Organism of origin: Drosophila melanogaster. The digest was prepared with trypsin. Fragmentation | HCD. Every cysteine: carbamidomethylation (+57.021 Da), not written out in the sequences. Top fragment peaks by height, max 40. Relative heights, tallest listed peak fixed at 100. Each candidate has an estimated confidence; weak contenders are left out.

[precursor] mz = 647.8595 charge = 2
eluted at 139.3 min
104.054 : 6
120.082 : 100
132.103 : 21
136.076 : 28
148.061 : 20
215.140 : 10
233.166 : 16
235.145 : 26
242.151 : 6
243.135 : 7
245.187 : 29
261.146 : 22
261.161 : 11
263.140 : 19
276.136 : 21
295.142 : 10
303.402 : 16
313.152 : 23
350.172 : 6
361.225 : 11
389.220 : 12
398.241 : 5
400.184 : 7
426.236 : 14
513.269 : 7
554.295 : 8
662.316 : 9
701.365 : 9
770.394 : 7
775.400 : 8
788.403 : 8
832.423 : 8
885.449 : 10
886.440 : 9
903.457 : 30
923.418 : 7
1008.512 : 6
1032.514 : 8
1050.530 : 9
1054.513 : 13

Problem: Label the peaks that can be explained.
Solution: 132.103: y1 | 245.187: y2 | 263.140: b2 | 350.172: b3 | 662.316: b6 | 775.400: b7 | 832.423: b8 | 903.457: b9 | 1050.530: b10 | 885.449: b9-18 | 886.440: b9-17 | 1032.514: b10-18 | 235.145: a2 | 233.166: internal-FI-28 | 242.151: internal-QI | 261.161: internal-FI | 276.136: internal-GAF | 295.142: internal-PSQ-18 | 313.152: internal-PSQ | 389.220: internal-IGAF | 400.184: internal-SPSQ | 426.236: internal-PSQI | 554.295: internal-PSQIGA | 120.082: immonium F | 136.076: immonium Y

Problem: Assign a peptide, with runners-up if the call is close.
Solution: VYSPSQIGAFIL - high, 99%

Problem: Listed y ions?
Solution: y1 and y2.

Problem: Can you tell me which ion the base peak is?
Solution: mz=120.082; ion=immonium F; description=the immonium ion of phenylalanine